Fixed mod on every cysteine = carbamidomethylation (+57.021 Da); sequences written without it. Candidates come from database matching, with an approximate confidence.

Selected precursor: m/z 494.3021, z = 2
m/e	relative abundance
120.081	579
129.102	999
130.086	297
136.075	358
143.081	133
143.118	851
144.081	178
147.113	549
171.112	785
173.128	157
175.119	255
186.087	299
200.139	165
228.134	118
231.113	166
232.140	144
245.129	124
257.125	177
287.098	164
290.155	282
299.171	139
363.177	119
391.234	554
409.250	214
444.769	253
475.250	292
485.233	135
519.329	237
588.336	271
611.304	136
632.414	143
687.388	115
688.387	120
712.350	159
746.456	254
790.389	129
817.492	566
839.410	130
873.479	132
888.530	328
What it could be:
1. VAANIKPFK (prob. 0.90)
2. VAANLKPFK (prob. 0.05)
Theoretical neutral mass: 986.5913 Da
Error: -1.7 ppm
Explained intensity: 69%
Assigned peaks, assuming the first: 147.113 = y1, 391.234 = y3, 519.329 = y4, 632.414 = y5, 746.456 = y6, 817.492 = y7, 409.250 = y7^2+, 888.530 = y8, 444.769 = y8^2+, 171.112 = b2, 129.102 = y1-H2O, 130.086 = y1-NH3, 143.118 = a2, 143.081 = internal AA, 186.087 = internal AN, 200.139 = internal NI-CO, 228.134 = internal NI, 245.129 = internal PF, 257.125 = internal AAN, 299.171 = internal ANI, 120.081 = Imm-F

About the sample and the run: Digestion: trypsin. Mass spectrometer: Q Exactive HF. Fragmentation method: HCD.